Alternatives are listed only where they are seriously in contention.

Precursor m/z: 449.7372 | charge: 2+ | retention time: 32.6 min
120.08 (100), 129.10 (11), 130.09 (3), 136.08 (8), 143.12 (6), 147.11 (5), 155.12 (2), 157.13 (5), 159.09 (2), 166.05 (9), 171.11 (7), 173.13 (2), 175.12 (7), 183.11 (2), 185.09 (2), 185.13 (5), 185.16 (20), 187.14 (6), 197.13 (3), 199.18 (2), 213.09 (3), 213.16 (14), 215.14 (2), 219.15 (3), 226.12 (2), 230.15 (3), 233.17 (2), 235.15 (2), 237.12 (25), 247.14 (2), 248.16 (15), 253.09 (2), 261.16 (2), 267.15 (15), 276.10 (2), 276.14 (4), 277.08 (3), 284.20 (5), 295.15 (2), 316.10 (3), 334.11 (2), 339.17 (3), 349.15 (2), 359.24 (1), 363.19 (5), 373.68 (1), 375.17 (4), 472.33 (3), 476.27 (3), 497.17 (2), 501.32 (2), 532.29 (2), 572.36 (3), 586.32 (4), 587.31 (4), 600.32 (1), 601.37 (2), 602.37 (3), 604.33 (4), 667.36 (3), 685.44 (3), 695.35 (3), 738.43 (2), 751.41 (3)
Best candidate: FFQIDTK
Probability correct: 99%
Competing matches: nothing close
Modified residues: none | Molecular formula: C43H63N9O12 | Share of listed intensity explained: 46% | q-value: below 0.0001 | Peptide ends: one end was not made by the enzyme | Residues the ladder does not order: none
Annotated peaks:
mz,ion
120.08,imm. F
129.10,y1-H2O
130.09,y1-NH3
147.11,y1
230.15,y2-H2O
248.16,y2
267.15,a2
276.14,int. FQ
295.15,b2
363.19,y3
476.27,y4
586.32,y5-H2O
604.33,y5
751.41,y6

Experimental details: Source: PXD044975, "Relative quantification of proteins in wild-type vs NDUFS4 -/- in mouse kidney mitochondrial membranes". Species of origin: Mus musculus. Protein digestion was performed with trypsin. Mass spectrometer: Q Exactive HF. Fragmentation method: HCD.